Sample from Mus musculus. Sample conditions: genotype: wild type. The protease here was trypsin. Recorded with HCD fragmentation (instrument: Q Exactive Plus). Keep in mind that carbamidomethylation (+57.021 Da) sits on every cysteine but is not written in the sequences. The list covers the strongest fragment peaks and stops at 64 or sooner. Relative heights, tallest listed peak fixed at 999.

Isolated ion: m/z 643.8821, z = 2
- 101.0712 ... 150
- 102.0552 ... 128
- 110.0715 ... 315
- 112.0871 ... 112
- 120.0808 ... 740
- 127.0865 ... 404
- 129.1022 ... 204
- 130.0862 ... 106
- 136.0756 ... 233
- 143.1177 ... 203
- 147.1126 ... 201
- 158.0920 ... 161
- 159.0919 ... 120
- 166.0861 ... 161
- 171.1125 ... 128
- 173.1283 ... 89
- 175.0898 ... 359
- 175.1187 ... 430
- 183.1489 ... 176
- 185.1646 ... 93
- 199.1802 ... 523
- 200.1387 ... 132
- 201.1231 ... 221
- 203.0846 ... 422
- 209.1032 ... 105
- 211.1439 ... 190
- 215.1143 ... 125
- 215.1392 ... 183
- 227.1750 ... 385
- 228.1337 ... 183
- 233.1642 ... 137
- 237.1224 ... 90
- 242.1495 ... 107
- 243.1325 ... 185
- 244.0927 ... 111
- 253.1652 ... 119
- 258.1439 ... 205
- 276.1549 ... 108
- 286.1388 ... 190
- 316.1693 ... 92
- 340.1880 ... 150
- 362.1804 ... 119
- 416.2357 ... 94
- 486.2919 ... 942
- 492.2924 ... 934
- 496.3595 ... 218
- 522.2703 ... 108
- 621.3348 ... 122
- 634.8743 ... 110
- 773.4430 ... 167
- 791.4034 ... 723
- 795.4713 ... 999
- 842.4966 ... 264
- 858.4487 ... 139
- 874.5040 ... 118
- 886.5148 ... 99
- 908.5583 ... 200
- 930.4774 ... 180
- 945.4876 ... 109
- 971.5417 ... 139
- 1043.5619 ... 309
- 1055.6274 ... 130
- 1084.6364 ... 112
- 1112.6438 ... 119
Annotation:
  112.0871 imm(R-NH3)
  120.0808 imm(F)
  158.0920 y1-NH3
  175.1187 y1
  199.1802 a2
  215.1143 y2-NH3
  227.1750 b2
  362.1804 y3-NH3
  492.2924 y4
  496.3595 b4
  634.8743 precursor-H2O++
  791.4034 y7
  795.4713 b7
  908.5583 b8
  930.4774 y8-NH3
  1043.5619 y9-NH3
  1055.6274 b9
  1112.6438 b10
First choice: IIIRPSDIFGR, probability 0.99
PTMs: none; Calculated mass: 1285.7507 Da; Share of listed intensity explained: 44%; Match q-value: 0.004; Protein match: NADH dehydrogenase [ubiquinone] 1 alpha subcomplex subunit 9, mitochondrial (Ndufa9, Q9DC69); Order not fixed by the main ion series: I3-R4, P5-D7